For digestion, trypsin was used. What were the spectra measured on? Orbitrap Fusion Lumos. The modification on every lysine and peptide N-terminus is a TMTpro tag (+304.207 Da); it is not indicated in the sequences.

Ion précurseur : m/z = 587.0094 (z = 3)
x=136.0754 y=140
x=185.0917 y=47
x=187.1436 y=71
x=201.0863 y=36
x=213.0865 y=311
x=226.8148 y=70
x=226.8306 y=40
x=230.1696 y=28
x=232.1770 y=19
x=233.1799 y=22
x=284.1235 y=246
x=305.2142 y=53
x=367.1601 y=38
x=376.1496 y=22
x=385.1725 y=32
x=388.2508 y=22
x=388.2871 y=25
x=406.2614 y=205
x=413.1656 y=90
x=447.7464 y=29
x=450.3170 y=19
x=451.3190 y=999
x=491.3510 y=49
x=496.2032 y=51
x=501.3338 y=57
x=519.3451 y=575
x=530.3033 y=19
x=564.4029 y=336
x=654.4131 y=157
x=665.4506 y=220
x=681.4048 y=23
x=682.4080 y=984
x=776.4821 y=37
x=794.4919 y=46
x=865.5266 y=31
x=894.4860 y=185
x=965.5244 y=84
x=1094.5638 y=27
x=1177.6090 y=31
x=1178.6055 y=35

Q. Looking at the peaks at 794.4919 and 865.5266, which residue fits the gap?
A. The residue matching the gap of 71.0347 is alanine (A), residue mass 71.0371.

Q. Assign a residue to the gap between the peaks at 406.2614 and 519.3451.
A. They sit 113.0837 apart, and that matches leucine or isoleucine (L/I) (residue mass 113.0841).

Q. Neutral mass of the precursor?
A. A neutral mass of 1758.006 Da follows from (m/z − 1.00728) × 3.

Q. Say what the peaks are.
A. 136.0754 is imm. Y, 185.0917 is internal PD-CO, 201.0863 is internal AE, 213.0865 is internal PD, 284.1235 is internal PDA, 305.2142 is tag ion, 376.1496 is internal YPD, 406.2614 is b1, 413.1656 is internal PDAE, 451.3190 is y1, 491.3510 is a2, 501.3338 is b2-H2O, 519.3451 is b2, 530.3033 is y7-H2O^2, 564.4029 is y2, 654.4131 is a3, 665.4506 is y3, 682.4080 is b3, 776.4821 is y4-H2O, 794.4919 is y4, 865.5266 is y5, 894.4860 is b5, 965.5244 is b6, 1094.5638 is b7, 1177.6090 is b8-H2O, 1178.6055 is b8-H2O isotope

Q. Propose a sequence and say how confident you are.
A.
1) TLYPDAETIK | very high

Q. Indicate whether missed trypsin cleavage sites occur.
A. The peptide contains none.